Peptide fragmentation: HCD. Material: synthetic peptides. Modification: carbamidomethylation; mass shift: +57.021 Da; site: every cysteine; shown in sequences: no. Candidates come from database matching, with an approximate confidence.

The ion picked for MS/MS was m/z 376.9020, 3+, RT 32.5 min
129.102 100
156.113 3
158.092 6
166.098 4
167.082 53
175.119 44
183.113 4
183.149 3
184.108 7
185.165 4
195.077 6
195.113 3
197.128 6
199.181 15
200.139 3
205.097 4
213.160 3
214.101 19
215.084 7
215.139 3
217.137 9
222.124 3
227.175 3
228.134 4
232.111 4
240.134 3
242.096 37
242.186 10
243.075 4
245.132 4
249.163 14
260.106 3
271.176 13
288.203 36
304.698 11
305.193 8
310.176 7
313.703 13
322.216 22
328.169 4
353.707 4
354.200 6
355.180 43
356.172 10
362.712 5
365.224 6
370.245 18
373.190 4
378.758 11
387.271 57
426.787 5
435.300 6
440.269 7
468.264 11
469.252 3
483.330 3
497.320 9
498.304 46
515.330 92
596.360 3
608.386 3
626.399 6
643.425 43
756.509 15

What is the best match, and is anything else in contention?
QMLLKQVIR
Confidence: 0.99
Runners-up: none

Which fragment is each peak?
175.119 (y(1)) | 288.203 (y(2)) | 387.271 (y(3)) | 515.330 (y(4)) | 643.425 (y(5)) | 322.216 (y(5)++) | 756.509 (y(6)) | 378.758 (y(6)++) | 435.300 (y(7)++) | 260.106 (b(2)) | 373.190 (b(3)) | 158.092 (y(1)-NH3) | 271.176 (y(2)-NH3) | 370.245 (y(3)-NH3) | 497.320 (y(4)-H2O) | 498.304 (y(4)-NH3) | 626.399 (y(5)-NH3) | 313.703 (y(5)-NH3++) | 426.787 (y(7)-NH3++) | 242.096 (b(2)-H2O) | 355.180 (b(3)-H2O) | 468.264 (b(4)-H2O) | 469.252 (b(4)-NH3) | 596.360 (b(5)-H2O) | 362.712 (b(6)-H2O++) | 232.111 (a(2)) | 185.165 (internal VI-CO) | 199.181 (internal LL-CO) | 200.139 (internal QV-CO) | 213.160 (internal VI) | 217.137 (internal ML-CO) | 227.175 (internal LL) | 228.134 (internal QV) | 242.186 (internal LK) | 245.132 (internal ML) | 483.330 (internal LLKQ)

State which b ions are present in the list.
b2 and b3.

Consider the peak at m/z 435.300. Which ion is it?
m/z: 435.300 | Ion: y(7)++ | Description: the last 7 residues (LLKQVIR), charge 2+